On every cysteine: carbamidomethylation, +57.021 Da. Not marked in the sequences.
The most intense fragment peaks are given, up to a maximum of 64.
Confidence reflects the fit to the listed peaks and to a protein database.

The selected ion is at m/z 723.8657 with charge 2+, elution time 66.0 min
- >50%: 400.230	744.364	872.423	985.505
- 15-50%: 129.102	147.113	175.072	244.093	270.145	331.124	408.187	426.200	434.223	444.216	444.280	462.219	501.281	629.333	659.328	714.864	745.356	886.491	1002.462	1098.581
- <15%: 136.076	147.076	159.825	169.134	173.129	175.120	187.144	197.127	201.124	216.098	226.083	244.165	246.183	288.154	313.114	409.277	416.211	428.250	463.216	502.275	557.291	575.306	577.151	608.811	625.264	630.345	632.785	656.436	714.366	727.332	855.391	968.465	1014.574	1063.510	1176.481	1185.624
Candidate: SSSSLLQDQTPQR
Confidence: secure, 99%
Mods: none
Elemental formula: C58H99N19O24
Monoisotopic mass: 1445.7110 Da
Share of listed intensity explained: 63%
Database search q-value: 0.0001
Protein: Meiotic sister-chromatid recombination protein 3 (MSC3, Q05812)
Taxon: Saccharomyces cerevisiae
Order not fixed by the main ion series: P11-Q12
Explained peaks: a2 (147.076), int(SL-CO) (173.129), b2 (175.072), y1 (175.120), int(SL) (201.124), b3-H2O (244.093), int(SSL-H2O) (270.145), int(SSL) (288.154), b4-H2O (331.124), y3 (400.230), a5 (434.223), b5-H2O (444.216), b5 (462.219), y4 (501.281), b6-H2O (557.291), b6 (575.306), y5 (629.333), precursor-H2O++ (714.864), y6-NH3 (727.332), y6 (744.364), y7-NH3 (855.391), y7 (872.423), y8 (985.505), y9 (1098.581), y10 (1185.624)

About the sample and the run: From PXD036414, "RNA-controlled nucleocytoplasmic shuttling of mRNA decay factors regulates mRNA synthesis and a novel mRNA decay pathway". Source species: Saccharomyces cerevisiae. Recorded for this sample: treatment: anti-FLAG pull-down (bait Xrn1-FLAG); extract: SDS-PAGE in-gel tryptic digest. Protease used: trypsin. Run on Q Exactive, fragmented with HCD.